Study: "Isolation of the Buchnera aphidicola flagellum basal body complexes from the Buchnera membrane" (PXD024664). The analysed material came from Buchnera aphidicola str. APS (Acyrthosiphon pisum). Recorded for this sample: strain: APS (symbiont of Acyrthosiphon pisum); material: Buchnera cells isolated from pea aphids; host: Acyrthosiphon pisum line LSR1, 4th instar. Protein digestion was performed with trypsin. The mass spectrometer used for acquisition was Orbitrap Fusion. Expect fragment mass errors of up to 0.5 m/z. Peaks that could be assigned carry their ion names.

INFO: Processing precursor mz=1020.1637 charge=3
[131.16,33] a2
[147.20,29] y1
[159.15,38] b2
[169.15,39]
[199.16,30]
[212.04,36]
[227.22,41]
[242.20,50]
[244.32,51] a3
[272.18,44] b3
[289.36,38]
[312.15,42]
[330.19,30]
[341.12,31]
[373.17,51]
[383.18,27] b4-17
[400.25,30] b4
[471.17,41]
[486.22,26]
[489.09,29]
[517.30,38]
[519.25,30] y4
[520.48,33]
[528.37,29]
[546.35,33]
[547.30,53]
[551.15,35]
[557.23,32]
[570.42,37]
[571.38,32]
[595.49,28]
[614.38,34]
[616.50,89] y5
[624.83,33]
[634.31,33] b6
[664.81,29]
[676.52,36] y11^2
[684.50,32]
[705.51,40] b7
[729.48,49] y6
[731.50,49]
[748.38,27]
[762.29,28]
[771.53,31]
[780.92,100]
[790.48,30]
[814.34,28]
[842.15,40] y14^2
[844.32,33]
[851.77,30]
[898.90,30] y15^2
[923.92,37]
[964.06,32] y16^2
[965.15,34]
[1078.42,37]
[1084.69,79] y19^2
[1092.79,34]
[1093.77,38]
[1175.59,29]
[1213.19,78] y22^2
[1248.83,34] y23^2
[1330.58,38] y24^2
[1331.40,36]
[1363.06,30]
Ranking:
- SALQYAASVAGLMITTEC(+57.02)M(+15.99)VTDLPKEDK, probability 65%
- SALQYAASVAGLM(+15.99)ITTEC(+57.02)MVTDLPKEDK, probability 35%
The fragments leave the site open.
Source protein: Chaperonin GroEL (groEL, P25750) | Position in protein: 502-529